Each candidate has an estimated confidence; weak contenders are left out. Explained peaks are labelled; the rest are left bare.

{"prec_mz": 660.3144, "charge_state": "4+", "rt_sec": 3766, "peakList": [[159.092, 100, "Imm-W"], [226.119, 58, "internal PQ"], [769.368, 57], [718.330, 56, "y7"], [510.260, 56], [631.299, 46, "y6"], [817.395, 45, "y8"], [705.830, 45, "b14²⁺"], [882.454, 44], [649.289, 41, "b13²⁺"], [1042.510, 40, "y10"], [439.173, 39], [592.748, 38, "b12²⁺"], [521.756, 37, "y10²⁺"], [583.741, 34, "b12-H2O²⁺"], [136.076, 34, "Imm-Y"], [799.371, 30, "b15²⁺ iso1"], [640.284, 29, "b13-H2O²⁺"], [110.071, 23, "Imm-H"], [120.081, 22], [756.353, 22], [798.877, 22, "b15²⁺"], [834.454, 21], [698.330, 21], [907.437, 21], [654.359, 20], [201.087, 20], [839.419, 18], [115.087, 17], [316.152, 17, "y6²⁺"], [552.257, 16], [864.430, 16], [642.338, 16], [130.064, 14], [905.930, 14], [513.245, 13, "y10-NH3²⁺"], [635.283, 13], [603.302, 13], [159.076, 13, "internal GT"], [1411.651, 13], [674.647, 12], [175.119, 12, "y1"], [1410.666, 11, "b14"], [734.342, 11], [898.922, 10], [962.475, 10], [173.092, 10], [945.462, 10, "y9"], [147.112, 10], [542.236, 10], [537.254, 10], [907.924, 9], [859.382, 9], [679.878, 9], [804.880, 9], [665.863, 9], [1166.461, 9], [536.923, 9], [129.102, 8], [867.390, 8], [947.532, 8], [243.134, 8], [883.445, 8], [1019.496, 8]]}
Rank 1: GGGHSHWSYGGTLLWPQVSPAC(cam)AGR, 0.90
Modified residues: carbamidomethylation on C22
Elemental formula: C117H168N36O33S
Monoisotopic mass: 2637.2295 Da
Error: -0.4 ppm
Cleavages seen: 9 of 24
Neutral mass: 2637.228 Da

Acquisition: The sample was sourced from Mus musculus. Conditions of this sample: material: primary myoblasts; genotype: floxed control (Tnf flox); time: 2 days differentiation; extract: cytoplasmic protein fraction. Cleaved with trypsin. Which instrument and fragmentation? Orbitrap Exploris 480 and HCD.